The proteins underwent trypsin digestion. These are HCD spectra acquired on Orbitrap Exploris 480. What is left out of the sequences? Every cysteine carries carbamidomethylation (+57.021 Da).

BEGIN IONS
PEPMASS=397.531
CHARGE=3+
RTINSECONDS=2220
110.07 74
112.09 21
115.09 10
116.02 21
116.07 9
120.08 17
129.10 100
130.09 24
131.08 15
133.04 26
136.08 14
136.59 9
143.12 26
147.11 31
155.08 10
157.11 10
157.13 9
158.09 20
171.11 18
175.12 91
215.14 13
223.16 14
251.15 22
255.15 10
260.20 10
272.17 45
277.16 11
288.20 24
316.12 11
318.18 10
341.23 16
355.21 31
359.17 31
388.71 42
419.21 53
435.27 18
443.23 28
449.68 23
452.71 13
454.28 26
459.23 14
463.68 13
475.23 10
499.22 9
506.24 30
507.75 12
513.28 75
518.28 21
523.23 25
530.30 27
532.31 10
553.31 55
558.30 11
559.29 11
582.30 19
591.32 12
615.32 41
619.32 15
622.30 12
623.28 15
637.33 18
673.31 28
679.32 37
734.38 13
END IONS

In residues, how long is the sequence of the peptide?
10 amino acid residues.

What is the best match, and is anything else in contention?
RLAGDCVM(ox)PR (99%)

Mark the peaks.
- R-NH3 immonium, 112.09
- C(cam) immonium, 133.04
- y2 2+, 136.59
- y1-H2O, 157.11
- y1-NH3, 158.09
- y1, 175.12
- y2-NH3, 255.15
- y2, 272.17
- b3, 341.23
- y3-CH4SO, 355.21
- y3, 419.21
- y4-CH4SO, 454.28
- b5, 513.28
- y4, 518.28
- b6, 673.31

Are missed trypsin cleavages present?
The sequence shows 1: after R1.

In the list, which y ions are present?
y1, y2, y3 and y4.

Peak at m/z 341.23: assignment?
The signal at m/z 341.23 corresponds to b3, namely the first 3 residues (RLA), charge 1+.

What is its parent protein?
MOSC domain-containing protein (GQ588_12040, A0A857DLN1), residues 113 to 122.